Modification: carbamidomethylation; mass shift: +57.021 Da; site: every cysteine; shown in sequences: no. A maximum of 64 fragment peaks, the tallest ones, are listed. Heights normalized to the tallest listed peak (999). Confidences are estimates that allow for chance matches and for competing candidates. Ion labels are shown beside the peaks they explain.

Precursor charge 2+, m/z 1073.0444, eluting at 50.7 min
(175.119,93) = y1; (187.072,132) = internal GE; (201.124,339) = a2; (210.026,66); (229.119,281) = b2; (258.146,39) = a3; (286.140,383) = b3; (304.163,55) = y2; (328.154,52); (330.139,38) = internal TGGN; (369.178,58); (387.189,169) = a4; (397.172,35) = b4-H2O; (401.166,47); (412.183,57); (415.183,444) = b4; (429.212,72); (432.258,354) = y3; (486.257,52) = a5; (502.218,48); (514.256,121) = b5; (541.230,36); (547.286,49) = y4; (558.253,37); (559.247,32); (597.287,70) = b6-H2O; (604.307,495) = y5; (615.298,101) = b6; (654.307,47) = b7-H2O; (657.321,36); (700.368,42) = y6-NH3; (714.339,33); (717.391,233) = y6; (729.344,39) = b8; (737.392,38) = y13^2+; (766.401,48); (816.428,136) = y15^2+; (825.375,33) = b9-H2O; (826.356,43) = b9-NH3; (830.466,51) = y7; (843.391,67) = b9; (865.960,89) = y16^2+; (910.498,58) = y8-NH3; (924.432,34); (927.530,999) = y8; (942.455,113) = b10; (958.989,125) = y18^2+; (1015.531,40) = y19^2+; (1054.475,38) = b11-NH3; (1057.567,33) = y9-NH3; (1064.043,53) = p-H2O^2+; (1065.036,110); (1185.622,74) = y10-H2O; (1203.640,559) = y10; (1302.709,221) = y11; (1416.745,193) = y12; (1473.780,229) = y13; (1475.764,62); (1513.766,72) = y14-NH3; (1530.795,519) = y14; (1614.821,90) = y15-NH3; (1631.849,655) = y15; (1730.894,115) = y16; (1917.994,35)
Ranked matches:
  DIGEVTGGNVEFPIIGDKER [0.99]
Calculated monoisotopic mass: 2144.0750 Da | Precursor error: -0.3 ppm | Organism: Gibberella zeae | Measured neutral mass: 2144.074 Da

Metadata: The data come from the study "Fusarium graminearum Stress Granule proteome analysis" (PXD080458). The sample comes from Fusarium graminearum. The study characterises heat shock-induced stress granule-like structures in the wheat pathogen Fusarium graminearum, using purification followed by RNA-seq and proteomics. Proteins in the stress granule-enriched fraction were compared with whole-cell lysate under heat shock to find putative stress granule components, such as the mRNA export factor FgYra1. The proteins underwent trypsin digestion. The instrument in this experiment was Q Exactive.